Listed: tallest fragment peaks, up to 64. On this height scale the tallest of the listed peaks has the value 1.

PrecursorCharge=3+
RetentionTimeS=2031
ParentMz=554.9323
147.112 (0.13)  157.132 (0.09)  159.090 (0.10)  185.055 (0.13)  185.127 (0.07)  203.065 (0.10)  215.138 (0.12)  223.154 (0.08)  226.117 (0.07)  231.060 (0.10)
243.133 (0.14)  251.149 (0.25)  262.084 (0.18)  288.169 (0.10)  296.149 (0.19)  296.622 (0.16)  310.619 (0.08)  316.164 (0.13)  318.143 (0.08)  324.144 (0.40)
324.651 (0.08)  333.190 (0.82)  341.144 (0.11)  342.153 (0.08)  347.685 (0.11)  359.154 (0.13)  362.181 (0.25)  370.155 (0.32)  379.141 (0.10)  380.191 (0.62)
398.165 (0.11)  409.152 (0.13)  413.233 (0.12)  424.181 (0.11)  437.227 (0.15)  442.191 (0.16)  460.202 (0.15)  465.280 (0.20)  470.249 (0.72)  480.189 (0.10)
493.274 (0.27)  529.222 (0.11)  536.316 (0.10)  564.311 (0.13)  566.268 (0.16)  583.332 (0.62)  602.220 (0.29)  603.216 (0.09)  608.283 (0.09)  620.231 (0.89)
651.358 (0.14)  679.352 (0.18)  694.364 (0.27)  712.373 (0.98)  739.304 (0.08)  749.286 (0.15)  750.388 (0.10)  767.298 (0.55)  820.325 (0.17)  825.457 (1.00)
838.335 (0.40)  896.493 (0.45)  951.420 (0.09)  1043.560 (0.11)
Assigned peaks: 147.112 (y1 +K) | 333.190 (y2 +W) | 470.249 (y3 +H) | 583.332 (y4 +L) | 712.373 (y5 +E) | 825.457 (y6 +L) | 413.233 (y6^2) | 896.493 (y7 +A) | 1043.560 (y8 +F) | 231.060 (b2 +DD) | 359.154 (b3 +K) | 460.202 (b4 +T) | 620.231 (b5 +C(+57.02)) | 310.619 (b5^2) | 767.298 (b6 +F) | 838.335 (b7 +A) | 951.420 (b8 +L) | 316.164 (y2-NH3) | 694.364 (y5-H2O) | 347.685 (y5-H2O^2) | 341.144 (b3-H2O) | 442.191 (b4-H2O) | 602.220 (b5-H2O) | 749.286 (b6-H2O) | 820.325 (b7-H2O) | 203.065 (a2) | 739.304 (a6) | 157.132 (int. AL-CO) | 185.127 (int. AL) | 215.138 (int. LE-CO) | 223.154 (int. LH-CO) | 243.133 (int. LE) | 251.149 (int. LH) | 262.084 (int. TC(+57.02)) | 296.149 (int. HW-CO) | 324.144 (int. HW) | 362.181 (int. ELH-H2O) | 379.141 (int. C(+57.02)FA) | 380.191 (int. ELH) | 409.152 (int. TC(+57.02)F) | 437.227 (int. LHW) | 480.189 (int. TC(+57.02)FA) | 493.274 (int. LELH) | 566.268 (int. ELHW) | 159.090 (imm W)
Best match: DDKTC(+57.02)FALELHWK - 99%
Calculated mass: 1661.7872 Da; Bond coverage: 11 of 12; Precursor neutral mass: 1661.775 Da; Order not shown by the fragments: none

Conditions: Sample origin: Flavobacterium johnsoniae UW101. Sample details: strain: UW101; material: soluble fraction; extract: SDS-PAGE gel bands, trypsin digest. The proteins had been digested by trypsin. The peptides were measured on Orbitrap Fusion Lumos.